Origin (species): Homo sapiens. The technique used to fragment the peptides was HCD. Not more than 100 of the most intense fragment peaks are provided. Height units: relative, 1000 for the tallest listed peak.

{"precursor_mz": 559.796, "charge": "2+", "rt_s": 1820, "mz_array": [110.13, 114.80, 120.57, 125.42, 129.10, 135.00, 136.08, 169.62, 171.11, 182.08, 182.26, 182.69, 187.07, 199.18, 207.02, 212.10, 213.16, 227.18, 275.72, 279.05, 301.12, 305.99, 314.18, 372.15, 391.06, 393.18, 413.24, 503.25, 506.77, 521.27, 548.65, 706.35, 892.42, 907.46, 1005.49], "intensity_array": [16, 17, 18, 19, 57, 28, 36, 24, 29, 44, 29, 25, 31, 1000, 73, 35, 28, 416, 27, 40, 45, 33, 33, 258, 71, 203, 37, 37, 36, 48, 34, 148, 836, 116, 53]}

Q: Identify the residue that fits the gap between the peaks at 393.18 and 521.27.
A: The two peaks differ by 128.09; this matches lysine (K), residue mass 128.09.

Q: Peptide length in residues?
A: Number of residues: 10.

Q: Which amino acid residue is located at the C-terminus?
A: That is tyrosine (Y).

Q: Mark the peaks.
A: 136.08 immonium Y, 171.11 int(LG), 182.08 y(1), 187.07 int(GE), 199.18 a(2), 212.10 int(PN), 227.18 b(2), 301.12 int(GEN), 314.18 int(NAK), 372.15 int(GENA), 393.18 y(3), 413.24 b(4), 503.25 y(9) 2+, 521.27 y(4), 706.35 y(6), 892.42 y(8), 1005.49 y(9)

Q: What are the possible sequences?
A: ILGENAKPNY (99%)

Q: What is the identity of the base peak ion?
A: The m/z 199.18 peak is a(2), meaning the first 2 residues (IL), charge 1+, minus CO.

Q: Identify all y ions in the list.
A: y1, y3, y4, y6, y8 and y9.